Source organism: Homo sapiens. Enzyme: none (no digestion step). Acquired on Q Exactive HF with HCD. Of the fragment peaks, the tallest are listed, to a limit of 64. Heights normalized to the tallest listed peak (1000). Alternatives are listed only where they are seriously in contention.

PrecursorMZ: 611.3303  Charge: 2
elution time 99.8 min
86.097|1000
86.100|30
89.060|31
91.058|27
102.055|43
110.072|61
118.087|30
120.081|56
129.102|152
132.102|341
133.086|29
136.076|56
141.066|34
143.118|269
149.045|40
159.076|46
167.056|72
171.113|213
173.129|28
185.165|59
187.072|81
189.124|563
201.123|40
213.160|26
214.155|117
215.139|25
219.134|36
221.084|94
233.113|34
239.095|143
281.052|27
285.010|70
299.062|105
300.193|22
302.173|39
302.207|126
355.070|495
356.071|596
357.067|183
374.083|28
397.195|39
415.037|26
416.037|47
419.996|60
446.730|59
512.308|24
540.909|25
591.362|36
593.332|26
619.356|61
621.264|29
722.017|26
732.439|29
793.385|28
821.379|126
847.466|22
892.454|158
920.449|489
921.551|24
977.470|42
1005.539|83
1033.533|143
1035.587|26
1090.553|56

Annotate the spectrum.
132.10: y(1) +L, 189.12: y(2) +G, 302.21: y(3) +I, 1035.59: y(9), 187.07: b(2) +GE, 621.26: b(5) +DYR, 821.38: b(7) +SL, 920.45: b(8) +V, 1033.53: b(9) +I, 1090.55: b(10) +G, 171.11: y(2)-18, 159.08: a(2), 793.39: a(7), 892.45: a(8), 1005.54: a(9), 173.13: internal SL-28, 185.17: internal LV-28, 201.12: internal SL, 213.16: internal LV, 300.19: internal SLV, 86.10: immonium L/I, 102.06: immonium E, 136.08: immonium Y

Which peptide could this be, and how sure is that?
GEDYRSLVIGL
Certainty: very strong
Not ruled out: n/a

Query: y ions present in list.
y1, y2, y3 and y9.

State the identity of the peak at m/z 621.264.
m/z 621.264 corresponds to b(5), i.e. the first 5 residues (GEDYR), charge 1+.

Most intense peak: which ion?
m/z 86.097 is labelled immonium L/I, which refers to the immonium ion of leucine or isoleucine.